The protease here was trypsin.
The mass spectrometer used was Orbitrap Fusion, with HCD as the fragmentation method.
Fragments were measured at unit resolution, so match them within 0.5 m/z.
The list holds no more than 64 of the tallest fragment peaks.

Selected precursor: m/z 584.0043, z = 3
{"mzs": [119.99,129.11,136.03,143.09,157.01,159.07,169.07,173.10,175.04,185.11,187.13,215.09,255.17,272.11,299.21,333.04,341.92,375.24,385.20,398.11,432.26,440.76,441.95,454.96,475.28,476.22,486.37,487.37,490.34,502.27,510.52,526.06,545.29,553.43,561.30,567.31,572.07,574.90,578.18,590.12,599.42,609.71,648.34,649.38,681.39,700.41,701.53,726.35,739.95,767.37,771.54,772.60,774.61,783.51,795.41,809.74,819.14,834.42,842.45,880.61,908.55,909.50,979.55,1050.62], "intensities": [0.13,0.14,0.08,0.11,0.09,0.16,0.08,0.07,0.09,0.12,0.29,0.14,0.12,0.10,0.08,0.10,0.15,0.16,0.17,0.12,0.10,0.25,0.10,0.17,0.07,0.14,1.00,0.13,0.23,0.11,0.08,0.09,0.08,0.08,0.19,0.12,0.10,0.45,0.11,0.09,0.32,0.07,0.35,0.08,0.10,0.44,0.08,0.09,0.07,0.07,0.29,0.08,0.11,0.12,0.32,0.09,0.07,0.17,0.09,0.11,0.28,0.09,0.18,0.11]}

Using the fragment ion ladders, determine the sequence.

The precursor is at m/z 584.0043, its charge is 3+, and its neutral mass is 1748.991 Da.

y-ion ladder, read starting at the C-terminus, from H2O plus a proton (19.018):
y1 175.04: +156.02 = R
y2 272.11: +97.07 = P
y3 385.20: +113.09 = L/I
y4 486.37: +101.17 = T
y5 599.42: +113.05 = L/I
y6 700.41: +100.99 = T
y7 771.54: +71.13 = A
y8 842.45: +70.91 = A
Between the last y ion and the whole peptide (MH+): 907.55 = unidentified residues

Beginning at a proton (1.007), read the b ions from the N-terminus:
b2 185.11: +184.10 = maybe A + L/I, or P + S; order not shown
b3 299.21: +114.10 = N
b(n) 681.39: +382.18 = unidentified residues
b(n) 795.41: +114.02 = maybe N, or G + G
b(n) 908.55: +113.14 = L/I
b(n) 979.55: +71.00 = A
b(n) 1050.62: +71.07 = A

The steps fix [184.10 Da]N[382.18 Da][114.02 Da]LAATLTLPR, where a mass stands for residues that they leave open. L is written for L/I.

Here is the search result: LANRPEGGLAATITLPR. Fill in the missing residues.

- LA: calculated 184.121, observed 184.10
- RPE: calculated 382.196, observed 382.18
- GG: calculated 114.043, observed 114.02
Calculated mass 1748.990 Da; observed 1748.991 Da.

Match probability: 0.99
Peak assignments: 486.37 (y(4)) | 700.41 (y(6)) | 648.34 (y(13) 2+) | 795.41 (b(8)) | 599.42 (y(5)) | 771.54 (y(7)) | 908.55 (b(9)) | 490.34 (b(10) 2+) | 979.55 (b(10)) | 385.20 (y(3)) | 454.96 (b(9) 2+) | 487.37 (y(4) isotope) | 783.51 (y(15) 2+) | 398.11 (b(8) 2+) | 185.11 (b(2)) | 567.31 (b(12)-H2O 2+) | 255.17 (y(2)-NH3) | 1050.62 (b(11)) | 578.18 (p-H2O 3+) | 774.61 (y(15)-H2O 2+) | 681.39 (b(6)) | 272.11 (y(2)) | 526.06 (b(11) 2+) | 842.45 (y(8)) | 175.04 (y(1)) | 726.35 (y(14) 2+) | 909.50 (b(9) isotope) | 299.21 (b(3)) | 772.60 (y(7) isotope) | 701.53 (y(6) isotope) | 819.14 (y(16) 2+) | 739.95 (b(15) 2+)